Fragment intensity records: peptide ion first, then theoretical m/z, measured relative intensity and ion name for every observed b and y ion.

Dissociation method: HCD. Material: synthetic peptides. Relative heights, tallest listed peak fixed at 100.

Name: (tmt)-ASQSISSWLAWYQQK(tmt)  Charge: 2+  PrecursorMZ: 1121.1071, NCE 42
301.2073: 60 = b1
376.2757: 67 = y1
388.2393: 42 = b2
504.3343: 40 = y2
516.2979: 62 = b3
603.3300: 100 = b4
632.3929: 30 = y3
716.4140: 43 = b5
795.4562: 28 = y4
803.4460: 43 = b6
890.4781: 44 = b7
981.5355: 14 = y5
1052.5726: 12 = y6
1076.5574: 18 = b8
1165.6567: 5 = y7
1189.6415: 19 = b9
1260.6786: 12 = b10

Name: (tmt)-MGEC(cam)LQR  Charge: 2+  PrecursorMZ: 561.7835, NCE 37
175.1190: 100 = y1
303.1775: 9 = y2
361.2107: 25 = b1
416.2616: 6 = y3
418.2321: 11 = b2
547.2748: 63 = b3
576.2922: 28 = y4
705.3348: 3 = y5
707.3054: 77 = b4
762.3563: 32 = y6
820.3895: 36 = b5
948.4481: 27 = b6

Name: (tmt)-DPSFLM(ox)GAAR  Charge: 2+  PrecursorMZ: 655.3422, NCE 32
175.1190: 24 = y1
246.1561: 1 = y2
345.1971: 100 = b1
374.2146: 6 = y4
442.2499: 2 = b2
483.2473: 3 = y9²⁺
529.2819: 6 = b3
634.3341: 3 = y6
676.3503: 16 = b4
789.4344: 14 = b5
868.4346: 2 = y8
936.4698: 3 = b6
965.4873: 34 = y9
993.4913: 3 = b7
1064.5284: 3 = b8
1135.5656: 3 = b9

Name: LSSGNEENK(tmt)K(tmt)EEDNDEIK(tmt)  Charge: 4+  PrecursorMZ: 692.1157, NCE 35
201.1234: 26 = b2
376.2757: 100 = y1
489.3598: 66 = y2
618.4024: 36 = y3
645.7049: 8 = y10³⁺
683.7192: 10 = y11³⁺
726.7334: 12 = y12³⁺
733.4293: 13 = y4
769.7476: 13 = y13³⁺
789.4248: 14 = y9²⁺
807.7619: 8 = y14³⁺
826.7691: 29 = y15³⁺
847.4723: 22 = y5
855.7798: 84 = y16³⁺
884.7904: 80 = y17³⁺
959.9916: 9 = b13²⁺
962.4992: 14 = y6
1074.5265: 7 = b15²⁺
1091.5417: 7 = y7
1195.5898: 6 = b17²⁺
1220.5844: 7 = y8

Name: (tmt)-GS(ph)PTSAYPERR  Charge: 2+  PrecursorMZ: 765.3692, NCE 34
175.1190: 100 = y1
287.1917: 16 = b1
331.2201: 24 = y2
454.1900: 18 = b2
538.7778: 7 = y9²⁺
557.3154: 8 = y4
678.3134: 5 = b10²⁺
791.4158: 5 = y6
878.4479: 6 = y7
973.4230: 7 = b7
1076.5483: 25 = y9
1199.5183: 5 = b9
1355.6194: 5 = b10

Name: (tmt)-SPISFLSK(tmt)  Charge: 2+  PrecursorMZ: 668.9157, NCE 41
317.2022: 100 = b1
376.2757: 49 = y1
414.2550: 5 = b2
463.3078: 73 = y2
527.3391: 27 = b3
576.3918: 44 = y3
614.3711: 42 = b4
723.4603: 29 = y4
761.4395: 29 = b5
810.4922: 64 = y5
874.5236: 21 = b6
923.5764: 10 = y6
961.5556: 9 = b7
1020.6291: 60 = y7

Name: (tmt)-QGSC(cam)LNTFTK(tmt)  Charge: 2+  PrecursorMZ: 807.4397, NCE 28
358.2288: 100 = b1
376.2757: 86 = y1
415.2502: 23 = b2
477.3234: 61 = y2
502.2823: 24 = b3
624.3918: 32 = y3
662.3129: 31 = b4
725.4395: 36 = y4
839.4824: 44 = y5
889.4399: 27 = b6
952.5665: 20 = y6
990.4876: 24 = b7
1112.5972: 11 = y7
1137.5560: 20 = b8
1199.6292: 11 = y8
1238.6036: 21 = b9
1256.6506: 53 = y9